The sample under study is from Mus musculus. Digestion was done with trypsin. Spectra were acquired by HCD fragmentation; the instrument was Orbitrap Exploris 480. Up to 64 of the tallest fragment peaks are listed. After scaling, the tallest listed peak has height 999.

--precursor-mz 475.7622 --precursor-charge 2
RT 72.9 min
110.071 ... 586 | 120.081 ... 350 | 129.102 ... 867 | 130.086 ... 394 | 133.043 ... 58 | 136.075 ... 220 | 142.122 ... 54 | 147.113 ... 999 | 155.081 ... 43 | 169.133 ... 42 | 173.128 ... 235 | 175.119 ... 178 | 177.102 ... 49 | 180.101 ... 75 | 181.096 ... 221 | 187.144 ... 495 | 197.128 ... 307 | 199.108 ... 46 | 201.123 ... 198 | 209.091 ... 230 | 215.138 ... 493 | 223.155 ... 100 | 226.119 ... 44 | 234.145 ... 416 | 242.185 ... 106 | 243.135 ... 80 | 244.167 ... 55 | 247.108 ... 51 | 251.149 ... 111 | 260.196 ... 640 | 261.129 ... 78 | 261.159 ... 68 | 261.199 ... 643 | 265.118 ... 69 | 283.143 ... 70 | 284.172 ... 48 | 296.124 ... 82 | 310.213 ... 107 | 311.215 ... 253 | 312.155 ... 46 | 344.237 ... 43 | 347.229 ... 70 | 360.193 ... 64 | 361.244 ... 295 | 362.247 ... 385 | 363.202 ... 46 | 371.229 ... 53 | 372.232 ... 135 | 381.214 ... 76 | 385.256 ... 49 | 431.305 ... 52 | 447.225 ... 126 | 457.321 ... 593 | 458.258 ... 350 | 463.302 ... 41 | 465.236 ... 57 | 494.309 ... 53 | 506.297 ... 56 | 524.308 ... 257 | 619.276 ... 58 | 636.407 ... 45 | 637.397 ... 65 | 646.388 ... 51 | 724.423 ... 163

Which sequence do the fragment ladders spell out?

Precursor: m/z 475.7622; charge: 2+; neutral mass: 949.510 Da.

y series read C-terminus first; origin at water plus a proton (19.018):
y1 147.113: +128.095 = K
y2 260.196: +113.083 = L/I
y3 361.244: +101.048 = T
y4 524.308: +163.064 = Y
y5 637.397: +113.089 = L/I
y6 724.423: +87.026 = S
MH+ - last y ion: 226.09 = a gap that could be E + P

From these steps alone: [226.09 Da]SLYTLK. Any L could be I.

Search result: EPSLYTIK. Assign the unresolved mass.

EP accounts for the 226.09 gap (calc. 226.095).
Peptide mass: 949.512 Da (calculated).

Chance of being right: 0.99
Fragment ions: {"y1-H2O": 129.102, "y1-NH3": 130.086, "imm. Y": 136.075, "y1": 147.113, "a2": 199.108, "b2-H2O": 209.091, "y2-H2O": 242.185, "y2": 260.196, "b3-H2O": 296.124, "y3": 361.244, "internal SLYT": 465.236, "y4-H2O": 506.297, "y4": 524.308, "y5": 637.397, "y6": 724.423}